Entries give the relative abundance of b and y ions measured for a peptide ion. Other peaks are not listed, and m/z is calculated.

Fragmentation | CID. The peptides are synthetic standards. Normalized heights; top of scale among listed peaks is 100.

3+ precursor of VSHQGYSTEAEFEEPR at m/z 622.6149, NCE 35
175.119,1 "y1"
187.108,1 "b2"
201.111,2 "y3²⁺"
226.616,1 "b4²⁺"
255.127,1 "b5²⁺"
265.632,1 "y4²⁺"
272.172,45 "y2"
324.167,1 "b3"
336.659,1 "b6²⁺"
339.166,16 "y5²⁺"
380.175,1 "b7²⁺"
401.214,39 "y3"
403.688,5 "y6²⁺"
430.698,4 "b8²⁺"
452.225,2 "b4"
495.220,27 "b9²⁺"
503.727,6 "y8²⁺"
509.247,4 "b5"
530.257,89 "y4"
530.738,89 "b10²⁺"
554.251,5 "y9²⁺"
595.260,47 "b11²⁺"
597.767,3 "y10²⁺"
668.794,26 "b12²⁺"
672.310,10 "b6"
677.325,100 "y5"
679.299,10 "y11²⁺"
707.810,2 "y12²⁺"
733.315,49 "b13²⁺"
759.342,5 "b7"
771.839,3 "y13²⁺"
797.836,50 "b14²⁺"
806.368,49 "y6"
840.368,1 "y14²⁺"
846.363,4 "b15²⁺"
860.390,7 "b8"
877.405,35 "y7"
989.432,14 "b9"
1006.448,5 "y8"
1060.469,10 "b10"
1107.495,1 "y9"
1189.512,8 "b11"
1194.527,1 "y10"
1336.580,1 "b12"

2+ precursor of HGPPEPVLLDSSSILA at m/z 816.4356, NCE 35
316.223,1 "y3"
389.193,1 "b4"
403.255,1 "y4"
414.224,1 "b8²⁺"
470.766,1 "b9²⁺"
490.287,2 "y5"
518.236,5 "b5"
528.280,1 "b10²⁺"
571.796,3 "b11²⁺"
577.319,1 "y6"
615.289,1 "b6"
615.312,1 "b12²⁺"
658.828,3 "b13²⁺"
692.346,7 "y7"
714.357,7 "b7"
715.370,34 "b14²⁺"
771.912,100 "b15²⁺"
805.430,2 "y8"
827.441,5 "b8"
918.514,3 "y9"
940.525,13 "b9"
1017.583,1 "y10"
1055.552,3 "b10"
1114.635,4 "y11"
1142.584,1 "b11"
1229.616,2 "b12"
1243.678,1 "y12"
1316.648,2 "b13"
1340.731,1 "y13"
1429.732,6 "b14"
1437.784,1 "y14"
1494.805,1 "y15"

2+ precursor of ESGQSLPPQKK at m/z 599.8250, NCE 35
217.082,3 "b2"
274.103,4 "b3"
275.208,19 "y2"
299.190,3 "y5²⁺"
399.248,5 "y7²⁺"
402.162,10 "b4"
403.266,15 "y3"
463.277,9 "y8²⁺"
489.194,6 "b5"
491.788,45 "y9²⁺"
500.319,60 "y4"
526.772,8 "b10²⁺"
535.304,100 "y10²⁺"
699.331,1 "b7"
710.456,51 "y6"
796.384,2 "b8"
797.488,73 "y7"
924.442,13 "b9"
925.547,4 "y8"
982.568,4 "y9"
1052.537,14 "b10"
1069.600,2 "y10"

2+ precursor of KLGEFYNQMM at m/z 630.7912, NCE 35
242.186,3 "b2"
281.099,43 "y2"
288.163,2 "b5²⁺"
299.208,6 "b3"
409.157,8 "y3"
426.716,7 "b7²⁺"
428.250,22 "b4"
490.745,43 "b8²⁺"
523.200,24 "y4"
556.266,100 "b9²⁺"
575.319,39 "b5"
686.264,16 "y5"
738.382,34 "b6"
833.332,17 "y6"
852.425,29 "b7"
962.375,3 "y7"
980.484,81 "b8"
1019.396,11 "y8"
1111.524,39 "b9"
1132.480,1 "y9"